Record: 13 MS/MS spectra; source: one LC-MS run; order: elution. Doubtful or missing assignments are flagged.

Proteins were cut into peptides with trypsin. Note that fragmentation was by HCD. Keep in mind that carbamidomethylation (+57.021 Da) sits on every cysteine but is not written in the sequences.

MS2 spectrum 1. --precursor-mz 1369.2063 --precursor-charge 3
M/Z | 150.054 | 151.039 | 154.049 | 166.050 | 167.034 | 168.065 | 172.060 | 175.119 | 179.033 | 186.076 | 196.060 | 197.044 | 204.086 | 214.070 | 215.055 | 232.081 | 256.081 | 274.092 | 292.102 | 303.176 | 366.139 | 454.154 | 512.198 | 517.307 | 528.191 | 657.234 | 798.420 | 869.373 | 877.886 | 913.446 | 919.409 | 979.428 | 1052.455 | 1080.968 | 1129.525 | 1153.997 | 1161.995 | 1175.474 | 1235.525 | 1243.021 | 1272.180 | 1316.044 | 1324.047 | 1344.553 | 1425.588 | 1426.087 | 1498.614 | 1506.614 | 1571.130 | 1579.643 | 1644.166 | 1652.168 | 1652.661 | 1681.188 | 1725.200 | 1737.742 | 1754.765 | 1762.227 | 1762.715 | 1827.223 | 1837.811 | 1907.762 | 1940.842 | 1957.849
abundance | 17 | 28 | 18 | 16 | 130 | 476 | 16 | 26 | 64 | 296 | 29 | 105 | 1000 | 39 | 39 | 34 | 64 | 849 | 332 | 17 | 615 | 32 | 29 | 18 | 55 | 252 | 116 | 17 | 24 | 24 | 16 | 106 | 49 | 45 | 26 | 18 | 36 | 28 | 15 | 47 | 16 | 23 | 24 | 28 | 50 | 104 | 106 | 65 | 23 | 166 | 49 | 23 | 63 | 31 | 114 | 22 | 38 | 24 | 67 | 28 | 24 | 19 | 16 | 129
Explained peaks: {"175.119": "y1", "303.176": "y2", "517.307": "y4", "798.420": "y7", "913.446": "y8", "1129.525": "y10", "168.065": "HexNAc-2H2O", "186.076": "HexNAc-H2O", "204.086": "HexNAc", "274.092": "NeuAc-H2O", "292.102": "NeuAc", "366.139": "HexHexNAc", "512.198": "HexHexNAcFuc", "528.191": "Hex2HexNAc", "657.234": "HexHexNAcNeuAc", "877.886": "Y0^2+", "979.428": "Y1^2+", "1052.455": "Y1+Fuc^2+", "1080.968": "Y2^2+", "1153.997": "Y2+Fuc^2+", "1161.995": "Y3^2+", "1243.021": "Y4^2+", "1324.047": "Y5^2+", "1754.765": "Y0", "1957.849": "Y1"}
Shortlist:
1) GYYN[+2350.8304]QSEDGSHTLQR, probable
Modified residues: an N-glycan of composition HexNAc4Hex5Fuc1NeuAc2 on N4 | Precursor mass error: +0.3 ppm | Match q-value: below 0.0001

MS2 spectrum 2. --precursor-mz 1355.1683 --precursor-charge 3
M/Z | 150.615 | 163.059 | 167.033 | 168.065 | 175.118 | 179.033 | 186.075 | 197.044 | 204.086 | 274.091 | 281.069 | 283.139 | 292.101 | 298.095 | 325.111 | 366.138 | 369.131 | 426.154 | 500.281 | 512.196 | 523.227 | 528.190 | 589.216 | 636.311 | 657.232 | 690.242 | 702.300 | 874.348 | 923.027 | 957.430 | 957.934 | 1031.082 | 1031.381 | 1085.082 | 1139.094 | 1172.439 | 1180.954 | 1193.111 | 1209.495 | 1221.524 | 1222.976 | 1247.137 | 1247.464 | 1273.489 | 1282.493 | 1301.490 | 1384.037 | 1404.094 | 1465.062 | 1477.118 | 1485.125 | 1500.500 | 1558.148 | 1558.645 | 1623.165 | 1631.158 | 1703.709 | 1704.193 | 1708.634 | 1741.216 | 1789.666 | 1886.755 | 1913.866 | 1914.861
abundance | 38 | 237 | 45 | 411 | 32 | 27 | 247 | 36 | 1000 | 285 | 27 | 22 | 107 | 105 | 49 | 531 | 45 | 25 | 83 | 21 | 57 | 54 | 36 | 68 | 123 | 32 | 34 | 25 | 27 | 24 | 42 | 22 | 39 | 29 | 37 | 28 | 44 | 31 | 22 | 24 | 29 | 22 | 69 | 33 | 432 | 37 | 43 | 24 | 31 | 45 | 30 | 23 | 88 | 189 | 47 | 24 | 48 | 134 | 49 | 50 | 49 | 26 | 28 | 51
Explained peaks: {"175.118": "y1", "523.227": "y4", "636.311": "y5", "298.095": "b2", "369.131": "b3", "426.154": "b4", "589.216": "b5", "702.300": "b6", "874.348": "b8", "168.065": "HexNAc-2H2O", "186.075": "HexNAc-H2O", "204.086": "HexNAc", "366.138": "HexHexNAc", "528.190": "Hex2HexNAc", "923.027": "Y2^3+", "1085.082": "Y5^3+", "1180.954": "Y0^2+", "1282.493": "Y1^2+", "1384.037": "Y2^2+", "1465.062": "Y3^2+"}
Shortlist:
1) CHAGYIGDNCNCSTDISTCR carrying about 1703 Da of N-glycan of unsettled composition, probable

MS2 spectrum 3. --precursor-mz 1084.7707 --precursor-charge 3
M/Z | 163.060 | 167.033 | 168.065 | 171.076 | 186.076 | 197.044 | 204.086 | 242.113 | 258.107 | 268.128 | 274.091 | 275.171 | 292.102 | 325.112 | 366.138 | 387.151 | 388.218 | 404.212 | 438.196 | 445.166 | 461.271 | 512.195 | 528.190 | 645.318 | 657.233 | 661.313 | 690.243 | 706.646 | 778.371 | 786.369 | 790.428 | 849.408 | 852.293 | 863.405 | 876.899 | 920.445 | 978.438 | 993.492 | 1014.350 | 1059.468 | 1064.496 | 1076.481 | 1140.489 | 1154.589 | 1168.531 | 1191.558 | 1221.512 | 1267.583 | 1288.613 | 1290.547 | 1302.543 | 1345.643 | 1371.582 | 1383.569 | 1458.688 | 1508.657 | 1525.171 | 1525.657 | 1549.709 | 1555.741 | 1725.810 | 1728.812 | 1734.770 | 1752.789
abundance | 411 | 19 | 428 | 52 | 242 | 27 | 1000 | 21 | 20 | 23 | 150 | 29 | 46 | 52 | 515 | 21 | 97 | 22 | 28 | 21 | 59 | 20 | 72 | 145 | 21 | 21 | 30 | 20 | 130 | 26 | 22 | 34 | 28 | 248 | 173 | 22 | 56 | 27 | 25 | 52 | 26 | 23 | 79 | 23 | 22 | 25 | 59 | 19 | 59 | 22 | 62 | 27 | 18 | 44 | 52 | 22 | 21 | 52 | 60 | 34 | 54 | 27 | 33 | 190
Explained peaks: {"275.171": "y2", "461.271": "y4", "790.428": "y7", "1064.496": "y9", "387.151": "b4", "1288.613": "y12-NH3", "168.065": "HexNAc-2H2O", "186.076": "HexNAc-H2O", "204.086": "HexNAc", "366.138": "HexHexNAc", "528.190": "Hex2HexNAc", "706.646": "Y3^3+", "876.899": "Y1^2+", "978.438": "Y2^2+", "1059.468": "Y3^2+", "1140.489": "Y4^2+", "1221.512": "Y5^2+", "1549.709": "Y0", "1752.789": "Y1", "258.107": "DAA internal"}
Shortlist:
1) EDAAVNCTDISVQK plus an N-glycan near 1703 Da; its composition is open, probable

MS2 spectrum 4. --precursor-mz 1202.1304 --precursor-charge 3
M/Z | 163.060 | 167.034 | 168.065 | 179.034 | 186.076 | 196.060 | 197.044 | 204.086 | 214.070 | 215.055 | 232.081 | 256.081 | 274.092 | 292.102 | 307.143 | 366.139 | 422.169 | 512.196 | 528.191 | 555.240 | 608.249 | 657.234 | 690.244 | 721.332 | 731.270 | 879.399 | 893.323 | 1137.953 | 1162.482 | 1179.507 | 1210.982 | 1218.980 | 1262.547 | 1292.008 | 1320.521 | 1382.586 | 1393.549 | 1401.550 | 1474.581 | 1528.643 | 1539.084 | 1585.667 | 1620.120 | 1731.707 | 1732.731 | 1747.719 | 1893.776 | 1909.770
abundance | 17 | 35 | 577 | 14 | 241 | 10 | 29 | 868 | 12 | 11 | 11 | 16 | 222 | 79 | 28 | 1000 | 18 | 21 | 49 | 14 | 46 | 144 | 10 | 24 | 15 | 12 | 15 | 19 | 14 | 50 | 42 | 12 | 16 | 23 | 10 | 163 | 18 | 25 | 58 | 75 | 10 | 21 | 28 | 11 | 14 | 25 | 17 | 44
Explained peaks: {"307.143": "y2", "422.169": "y3", "608.249": "y4", "721.332": "y5", "879.399": "y7", "555.240": "b6-NH3", "168.065": "HexNAc-2H2O", "186.076": "HexNAc-H2O", "204.086": "HexNAc", "274.092": "NeuAc-H2O", "292.102": "NeuAc", "366.139": "HexHexNAc", "512.196": "HexHexNAcFuc", "528.191": "Hex2HexNAc", "657.234": "HexHexNAcNeuAc", "1179.507": "Y0", "1382.586": "Y1", "1528.643": "Y1+Fuc", "1585.667": "Y2", "1747.719": "Y3", "1909.770": "Y4"}
Shortlist:
1) GN[+2424.8671]ESALWDCK, probable
Modified residues: an N-glycan of composition HexNAc5Hex6Fuc1NeuAc1 on N2 | Precursor mass error: -0.1 ppm | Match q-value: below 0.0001

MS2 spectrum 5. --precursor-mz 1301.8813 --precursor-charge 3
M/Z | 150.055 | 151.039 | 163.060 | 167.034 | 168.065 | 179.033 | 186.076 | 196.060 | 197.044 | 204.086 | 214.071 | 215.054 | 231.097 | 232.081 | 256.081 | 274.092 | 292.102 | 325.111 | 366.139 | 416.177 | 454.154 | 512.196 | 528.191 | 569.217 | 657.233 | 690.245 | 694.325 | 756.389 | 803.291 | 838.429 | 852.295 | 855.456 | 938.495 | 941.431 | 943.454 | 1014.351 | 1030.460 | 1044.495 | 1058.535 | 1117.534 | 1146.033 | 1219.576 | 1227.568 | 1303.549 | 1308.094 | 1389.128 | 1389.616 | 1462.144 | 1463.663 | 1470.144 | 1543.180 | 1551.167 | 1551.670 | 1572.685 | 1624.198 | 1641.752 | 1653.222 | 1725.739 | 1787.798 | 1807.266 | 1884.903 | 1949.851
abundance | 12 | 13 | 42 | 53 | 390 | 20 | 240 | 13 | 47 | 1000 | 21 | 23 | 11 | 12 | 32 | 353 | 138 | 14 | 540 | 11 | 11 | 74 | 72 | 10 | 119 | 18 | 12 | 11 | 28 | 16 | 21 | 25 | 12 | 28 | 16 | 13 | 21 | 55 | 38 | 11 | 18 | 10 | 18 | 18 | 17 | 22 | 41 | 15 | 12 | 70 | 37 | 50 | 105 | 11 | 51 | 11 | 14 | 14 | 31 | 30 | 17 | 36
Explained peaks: none made
Shortlist: unassigned

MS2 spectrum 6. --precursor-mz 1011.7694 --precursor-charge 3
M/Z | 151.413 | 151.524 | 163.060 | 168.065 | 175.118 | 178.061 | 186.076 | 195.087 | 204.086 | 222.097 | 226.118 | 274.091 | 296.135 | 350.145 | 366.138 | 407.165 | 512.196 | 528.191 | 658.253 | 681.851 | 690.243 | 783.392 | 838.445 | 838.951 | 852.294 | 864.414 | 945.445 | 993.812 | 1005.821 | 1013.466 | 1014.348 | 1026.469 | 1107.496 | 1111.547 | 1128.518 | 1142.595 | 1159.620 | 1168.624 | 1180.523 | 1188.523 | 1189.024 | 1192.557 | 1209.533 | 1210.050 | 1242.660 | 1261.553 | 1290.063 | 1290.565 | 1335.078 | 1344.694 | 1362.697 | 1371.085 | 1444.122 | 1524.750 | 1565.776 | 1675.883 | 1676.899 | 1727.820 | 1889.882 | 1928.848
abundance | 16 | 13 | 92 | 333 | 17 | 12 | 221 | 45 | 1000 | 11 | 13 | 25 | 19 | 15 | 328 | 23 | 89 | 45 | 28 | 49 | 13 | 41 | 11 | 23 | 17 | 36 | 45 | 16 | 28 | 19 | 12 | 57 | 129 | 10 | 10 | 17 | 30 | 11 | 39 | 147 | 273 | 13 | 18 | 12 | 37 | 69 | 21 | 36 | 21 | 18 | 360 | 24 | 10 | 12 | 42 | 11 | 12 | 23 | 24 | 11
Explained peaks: {"175.118": "y1", "195.087": "b2", "296.135": "b3", "168.065": "HexNAc-2H2O", "186.076": "HexNAc-H2O", "204.086": "HexNAc", "366.138": "HexHexNAc", "512.196": "HexHexNAcFuc", "528.191": "Hex2HexNAc", "681.851": "Y1^2+", "783.392": "Y2^2+", "864.414": "Y3^2+", "945.445": "Y4^2+", "1026.469": "Y5^2+", "1159.620": "Y0", "1362.697": "Y1", "1565.776": "Y2", "1727.820": "Y3", "1889.882": "Y4"}
Shortlist:
1) GHTLTLNFTR, glycosylated (about 1874 Da of glycan, composition uncertain), probable

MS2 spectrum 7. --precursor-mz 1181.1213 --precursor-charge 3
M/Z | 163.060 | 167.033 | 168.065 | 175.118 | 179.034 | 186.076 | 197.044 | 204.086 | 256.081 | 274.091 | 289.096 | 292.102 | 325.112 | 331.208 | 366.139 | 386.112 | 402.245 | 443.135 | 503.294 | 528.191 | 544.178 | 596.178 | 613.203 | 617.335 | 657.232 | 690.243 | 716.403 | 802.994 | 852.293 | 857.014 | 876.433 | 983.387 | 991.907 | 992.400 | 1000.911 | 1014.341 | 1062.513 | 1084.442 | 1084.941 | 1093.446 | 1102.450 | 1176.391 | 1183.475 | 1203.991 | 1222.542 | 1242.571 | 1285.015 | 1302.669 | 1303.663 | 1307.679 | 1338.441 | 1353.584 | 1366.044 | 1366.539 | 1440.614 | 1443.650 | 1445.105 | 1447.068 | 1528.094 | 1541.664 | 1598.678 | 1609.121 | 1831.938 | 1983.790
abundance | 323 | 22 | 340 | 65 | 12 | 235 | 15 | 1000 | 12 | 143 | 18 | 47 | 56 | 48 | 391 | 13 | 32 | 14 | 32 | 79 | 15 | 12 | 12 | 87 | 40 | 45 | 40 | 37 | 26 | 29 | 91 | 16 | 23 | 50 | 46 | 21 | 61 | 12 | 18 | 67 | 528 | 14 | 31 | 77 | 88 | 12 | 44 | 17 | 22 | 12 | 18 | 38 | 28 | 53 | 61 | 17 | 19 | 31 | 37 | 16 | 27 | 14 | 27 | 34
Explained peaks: {"175.118": "y1", "331.208": "y3", "402.245": "y4", "503.294": "y5", "617.335": "y6", "716.403": "y7", "876.433": "y8", "1062.513": "y9", "1222.542": "y10", "1353.584": "y11", "1440.614": "y12", "1541.664": "y13", "1598.678": "y14", "289.096": "b2", "386.112": "b3-NH3", "443.135": "b4-NH3", "544.178": "b5-NH3", "168.065": "HexNAc-2H2O", "186.076": "HexNAc-H2O", "204.086": "HexNAc", "366.139": "HexHexNAc", "528.191": "Hex2HexNAc", "802.994": "Y2^3+", "857.014": "Y3^3+", "1000.911": "Y0^2+", "1102.450": "Y1^2+", "1203.991": "Y2^2+", "1285.015": "Y3^2+", "1366.044": "Y4^2+", "1447.068": "Y5^2+", "1366.539": "Y4^2+ iso1"}
Shortlist:
1) QCNGTSMCWCVNTAGVR plus an N-glycan near 1541 Da; its composition is open, probable

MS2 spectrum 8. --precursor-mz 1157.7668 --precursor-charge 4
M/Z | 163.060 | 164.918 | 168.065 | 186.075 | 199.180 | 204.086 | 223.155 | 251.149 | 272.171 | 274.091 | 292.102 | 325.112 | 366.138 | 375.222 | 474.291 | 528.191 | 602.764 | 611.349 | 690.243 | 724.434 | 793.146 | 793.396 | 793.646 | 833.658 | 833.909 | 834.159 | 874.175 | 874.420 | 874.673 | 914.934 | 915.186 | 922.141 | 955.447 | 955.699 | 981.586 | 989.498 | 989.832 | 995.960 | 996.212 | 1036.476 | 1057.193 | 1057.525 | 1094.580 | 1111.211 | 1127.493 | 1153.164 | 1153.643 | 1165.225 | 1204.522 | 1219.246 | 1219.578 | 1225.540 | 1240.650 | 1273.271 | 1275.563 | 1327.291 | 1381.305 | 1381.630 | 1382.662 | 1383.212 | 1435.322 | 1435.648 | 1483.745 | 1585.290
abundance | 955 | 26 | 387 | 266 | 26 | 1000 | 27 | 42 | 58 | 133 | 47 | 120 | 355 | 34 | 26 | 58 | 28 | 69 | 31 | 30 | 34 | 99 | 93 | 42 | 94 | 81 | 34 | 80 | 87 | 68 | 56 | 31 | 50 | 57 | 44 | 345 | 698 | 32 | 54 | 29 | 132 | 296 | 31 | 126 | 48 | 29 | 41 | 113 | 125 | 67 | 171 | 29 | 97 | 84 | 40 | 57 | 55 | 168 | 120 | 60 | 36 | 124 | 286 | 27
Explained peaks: {"375.222": "y3", "474.291": "y4", "611.349": "y5", "724.434": "y6", "1240.650": "y12", "1057.525": "y20^2+", "1219.578": "b11-NH3", "199.180": "a2", "168.065": "HexNAc-2H2O", "186.075": "HexNAc-H2O", "204.086": "HexNAc", "366.138": "HexHexNAc", "528.191": "Hex2HexNAc", "793.146": "Y2^4+", "833.658": "Y3^4+", "874.175": "Y4^4+", "989.498": "Y1^3+", "1057.193": "Y2^3+", "1111.211": "Y3^3+", "1165.225": "Y4^3+", "1219.246": "Y5^3+", "1483.745": "Y1^2+", "1585.290": "Y2^2+", "223.155": "IH-CO internal", "251.149": "IH internal", "793.396": "Y2^4+ iso1", "793.646": "Y2^4+ iso2", "833.909": "Y3^4+ iso1", "834.159": "Y3^4+ iso2", "874.420": "Y4^4+ iso1", "874.673": "Y4^4+ iso2", "989.832": "Y1^3+ iso1"}
Shortlist:
1) LLNATHQIGCQSSISGDTGVIHVVEK, glycosylated (about 1865 Da of glycan, composition uncertain), probable

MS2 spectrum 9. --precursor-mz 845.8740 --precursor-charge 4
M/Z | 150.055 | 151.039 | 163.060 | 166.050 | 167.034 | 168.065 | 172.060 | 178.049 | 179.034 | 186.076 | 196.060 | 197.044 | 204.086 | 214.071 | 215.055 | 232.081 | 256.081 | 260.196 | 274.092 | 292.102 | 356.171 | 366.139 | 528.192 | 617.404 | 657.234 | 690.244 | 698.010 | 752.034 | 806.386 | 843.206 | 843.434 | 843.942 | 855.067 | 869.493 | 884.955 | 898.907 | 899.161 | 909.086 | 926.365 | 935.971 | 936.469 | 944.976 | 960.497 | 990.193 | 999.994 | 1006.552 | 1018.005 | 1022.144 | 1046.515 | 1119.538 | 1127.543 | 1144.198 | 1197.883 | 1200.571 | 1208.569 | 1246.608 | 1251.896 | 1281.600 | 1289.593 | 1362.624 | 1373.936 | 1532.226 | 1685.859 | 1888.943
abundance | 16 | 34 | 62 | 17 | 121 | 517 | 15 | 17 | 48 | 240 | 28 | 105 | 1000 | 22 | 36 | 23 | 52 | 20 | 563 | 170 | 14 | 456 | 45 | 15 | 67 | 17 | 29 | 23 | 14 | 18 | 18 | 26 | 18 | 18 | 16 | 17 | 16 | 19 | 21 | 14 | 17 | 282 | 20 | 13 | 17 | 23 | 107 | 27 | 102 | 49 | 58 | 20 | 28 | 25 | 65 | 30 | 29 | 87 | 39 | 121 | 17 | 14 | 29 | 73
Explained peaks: {"260.196": "y2", "617.404": "y5", "869.493": "y7", "1006.552": "y8", "168.065": "HexNAc-2H2O", "186.076": "HexNAc-H2O", "204.086": "HexNAc", "274.092": "NeuAc-H2O", "292.102": "NeuAc", "366.139": "HexHexNAc", "528.192": "Hex2HexNAc", "657.234": "HexHexNAcNeuAc", "698.010": "Y2^3+", "752.034": "Y3^3+", "843.434": "Y0^2+", "944.976": "Y1^2+", "1018.005": "Y1+Fuc^2+", "1046.515": "Y2^2+", "1119.538": "Y2+Fuc^2+", "1127.543": "Y3^2+", "1208.569": "Y4^2+", "1289.593": "Y5^2+", "1685.859": "Y0", "1888.943": "Y1", "843.942": "Y0^2+ iso1"}
Shortlist:
1) YN[+1694.6027]TSTLHHDIMLLK, probable
Modified residues: an N-glycan of composition HexNAc3Hex4Fuc1NeuAc1 on N2 | Precursor mass error: +1.0 ppm | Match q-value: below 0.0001

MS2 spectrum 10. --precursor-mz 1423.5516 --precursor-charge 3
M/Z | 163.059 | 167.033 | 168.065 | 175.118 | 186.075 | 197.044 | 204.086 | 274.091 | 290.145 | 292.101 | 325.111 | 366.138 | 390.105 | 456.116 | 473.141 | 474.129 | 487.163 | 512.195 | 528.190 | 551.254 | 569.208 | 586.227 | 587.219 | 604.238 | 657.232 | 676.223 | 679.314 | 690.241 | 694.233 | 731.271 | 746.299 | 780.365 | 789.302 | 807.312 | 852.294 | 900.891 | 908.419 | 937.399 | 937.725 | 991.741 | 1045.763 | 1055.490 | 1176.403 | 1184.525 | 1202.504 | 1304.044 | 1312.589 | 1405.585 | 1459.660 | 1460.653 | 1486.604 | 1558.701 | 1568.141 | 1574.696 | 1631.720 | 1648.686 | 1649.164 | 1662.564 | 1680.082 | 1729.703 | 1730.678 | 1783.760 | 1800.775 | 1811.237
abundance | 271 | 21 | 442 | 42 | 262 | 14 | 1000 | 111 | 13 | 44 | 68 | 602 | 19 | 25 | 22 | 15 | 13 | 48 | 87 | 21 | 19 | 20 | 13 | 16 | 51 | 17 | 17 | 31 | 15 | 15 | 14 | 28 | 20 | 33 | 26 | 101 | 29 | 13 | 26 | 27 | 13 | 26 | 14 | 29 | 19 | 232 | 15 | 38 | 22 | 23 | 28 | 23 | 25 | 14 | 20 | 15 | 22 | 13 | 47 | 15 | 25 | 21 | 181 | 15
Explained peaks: {"175.118": "y1", "290.145": "y2", "551.254": "y4", "679.314": "y5", "780.365": "y6", "908.419": "y7", "1055.490": "y8", "1184.525": "y9", "1312.589": "y10", "1459.660": "y11", "1800.775": "y14", "900.891": "y14^2+", "390.105": "b3", "604.238": "b5", "1783.760": "y14-NH3", "473.141": "b4-H2O", "474.129": "b4-NH3", "586.227": "b5-H2O", "168.065": "HexNAc-2H2O", "186.075": "HexNAc-H2O", "204.086": "HexNAc", "366.138": "HexHexNAc", "528.190": "Hex2HexNAc", "937.399": "Y2^3+", "1202.504": "Y0^2+", "1304.044": "Y1^2+", "1405.585": "Y2^2+", "1486.604": "Y3^2+", "746.299": "PEDFQE internal", "1460.653": "y11 iso1"}
Shortlist:
1) CNDTIPEDFQEFQTQNFDR with an N-glycan of about 1865 Da, composition not settled, probable

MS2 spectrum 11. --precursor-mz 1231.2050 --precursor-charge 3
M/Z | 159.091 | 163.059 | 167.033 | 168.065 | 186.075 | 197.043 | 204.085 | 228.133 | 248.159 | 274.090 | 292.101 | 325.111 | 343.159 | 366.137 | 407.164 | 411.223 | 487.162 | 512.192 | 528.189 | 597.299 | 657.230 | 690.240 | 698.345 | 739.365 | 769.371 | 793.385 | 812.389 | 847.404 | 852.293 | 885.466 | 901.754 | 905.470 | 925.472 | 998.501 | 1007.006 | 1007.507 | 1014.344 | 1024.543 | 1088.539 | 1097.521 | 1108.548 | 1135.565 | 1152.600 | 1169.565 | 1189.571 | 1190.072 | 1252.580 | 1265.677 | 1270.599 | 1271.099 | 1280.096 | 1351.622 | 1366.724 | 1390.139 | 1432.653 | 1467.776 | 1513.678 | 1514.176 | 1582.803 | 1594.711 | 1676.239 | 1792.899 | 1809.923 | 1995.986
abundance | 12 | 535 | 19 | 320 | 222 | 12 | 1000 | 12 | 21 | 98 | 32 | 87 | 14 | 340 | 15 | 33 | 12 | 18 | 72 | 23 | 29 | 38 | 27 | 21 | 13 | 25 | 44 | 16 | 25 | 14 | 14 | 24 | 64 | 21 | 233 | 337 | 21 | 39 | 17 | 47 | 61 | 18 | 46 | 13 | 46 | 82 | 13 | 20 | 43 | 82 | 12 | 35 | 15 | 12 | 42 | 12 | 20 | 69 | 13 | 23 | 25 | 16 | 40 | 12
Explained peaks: {"248.159": "y2", "411.223": "y3", "597.299": "y4", "698.345": "y5", "812.389": "y6", "925.472": "y7", "1024.543": "y8", "1152.600": "y9", "1265.677": "y10", "1366.724": "y11", "1467.776": "y12", "1582.803": "y13", "228.133": "b2", "343.159": "b3", "885.466": "b8", "1007.507": "y8-NH3", "1135.565": "y9-NH3", "769.371": "b7-NH3", "168.065": "HexNAc-2H2O", "186.075": "HexNAc-H2O", "204.085": "HexNAc", "274.090": "NeuAc-H2O", "292.101": "NeuAc", "366.137": "HexHexNAc", "512.192": "HexHexNAcFuc", "528.189": "Hex2HexNAc", "657.230": "HexHexNAcNeuAc", "739.365": "Y2^3+", "793.385": "Y3^3+", "847.404": "Y4^3+", "905.470": "Y0^2+", "1007.006": "Y1^2+", "1108.548": "Y2^2+", "1189.571": "Y3^2+", "1270.599": "Y4^2+", "1351.622": "Y5^2+", "1809.923": "Y0", "159.091": "immonium W", "1190.072": "Y3^2+ iso1", "1271.099": "Y4^2+ iso1"}
Shortlist:
1) LNDTTLQVLNTWYTK with an N-glycan of about 1882 Da, composition not settled, probable

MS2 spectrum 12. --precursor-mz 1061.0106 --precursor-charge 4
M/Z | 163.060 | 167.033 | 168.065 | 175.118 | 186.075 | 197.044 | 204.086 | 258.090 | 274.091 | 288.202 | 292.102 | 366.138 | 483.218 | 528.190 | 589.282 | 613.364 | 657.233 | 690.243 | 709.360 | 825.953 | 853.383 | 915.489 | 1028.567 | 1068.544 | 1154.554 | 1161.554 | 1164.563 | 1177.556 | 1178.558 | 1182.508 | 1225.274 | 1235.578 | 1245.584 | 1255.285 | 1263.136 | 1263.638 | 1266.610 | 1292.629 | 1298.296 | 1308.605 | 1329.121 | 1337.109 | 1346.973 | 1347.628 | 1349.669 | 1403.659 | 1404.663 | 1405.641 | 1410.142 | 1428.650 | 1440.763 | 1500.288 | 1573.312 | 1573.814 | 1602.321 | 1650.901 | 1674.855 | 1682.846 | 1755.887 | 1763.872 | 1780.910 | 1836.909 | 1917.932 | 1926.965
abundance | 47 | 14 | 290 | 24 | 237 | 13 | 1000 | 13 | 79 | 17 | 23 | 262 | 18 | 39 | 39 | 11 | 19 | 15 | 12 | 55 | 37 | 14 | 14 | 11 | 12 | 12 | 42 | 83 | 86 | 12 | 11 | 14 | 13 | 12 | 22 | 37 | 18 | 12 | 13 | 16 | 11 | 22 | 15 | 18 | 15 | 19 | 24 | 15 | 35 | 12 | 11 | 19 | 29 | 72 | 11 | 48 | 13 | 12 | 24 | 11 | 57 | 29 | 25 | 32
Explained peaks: {"175.118": "y1", "288.202": "y2", "613.364": "y5", "915.489": "y8", "1028.567": "y9", "1650.901": "y15", "825.953": "y15^2+", "168.065": "HexNAc-2H2O", "186.075": "HexNAc-H2O", "204.086": "HexNAc", "366.138": "HexHexNAc", "528.190": "Hex2HexNAc", "1500.288": "Y1^2+", "1573.312": "Y1+Fuc^2+", "1674.855": "Y2+Fuc^2+", "1682.846": "Y3^2+", "1763.872": "Y4^2+", "1573.814": "Y1+Fuc^2+ iso1"}
Shortlist:
1) RSNYTPITNVPPEVTVLTNSPVELR, glycosylated (about 1445 Da of glycan, composition uncertain), probable

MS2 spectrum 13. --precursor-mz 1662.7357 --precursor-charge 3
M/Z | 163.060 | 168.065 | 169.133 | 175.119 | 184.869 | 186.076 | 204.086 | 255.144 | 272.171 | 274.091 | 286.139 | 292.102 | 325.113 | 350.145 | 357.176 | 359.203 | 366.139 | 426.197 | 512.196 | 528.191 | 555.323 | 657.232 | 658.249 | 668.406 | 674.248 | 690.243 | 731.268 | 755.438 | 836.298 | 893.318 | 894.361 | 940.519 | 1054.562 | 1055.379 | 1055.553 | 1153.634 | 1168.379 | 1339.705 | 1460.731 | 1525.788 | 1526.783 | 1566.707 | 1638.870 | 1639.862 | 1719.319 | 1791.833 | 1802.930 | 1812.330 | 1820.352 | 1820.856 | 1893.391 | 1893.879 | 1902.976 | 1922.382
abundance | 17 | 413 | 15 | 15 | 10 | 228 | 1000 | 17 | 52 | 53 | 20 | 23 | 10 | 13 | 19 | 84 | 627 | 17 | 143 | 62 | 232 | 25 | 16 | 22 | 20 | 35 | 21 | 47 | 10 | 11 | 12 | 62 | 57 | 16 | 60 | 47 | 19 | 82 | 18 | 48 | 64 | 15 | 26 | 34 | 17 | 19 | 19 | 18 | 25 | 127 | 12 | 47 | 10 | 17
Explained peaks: {"175.119": "y1", "272.171": "y2", "359.203": "y3", "555.323": "y5", "668.406": "y6", "755.438": "y7", "940.519": "y9", "1054.562": "y10", "1153.634": "y11", "1339.705": "y12", "1525.788": "y13", "1638.870": "y14", "1902.976": "y16", "286.139": "b3", "357.176": "b4", "894.361": "b8", "255.144": "y2-NH3", "168.065": "HexNAc-2H2O", "186.076": "HexNAc-H2O", "204.086": "HexNAc", "366.139": "HexHexNAc", "512.196": "HexHexNAcFuc", "528.191": "Hex2HexNAc", "1820.352": "Y1^2+", "1893.391": "Y1+Fuc^2+", "426.197": "PEAQ internal", "1526.783": "y13 iso1", "1639.862": "y14 iso1", "1893.879": "Y1+Fuc^2+ iso1"}
Shortlist:
1) DAVAFTCEPEAQNTTYLWWVNGQSLPVSPR plus an N-glycan near 1550 Da; its composition is open, probable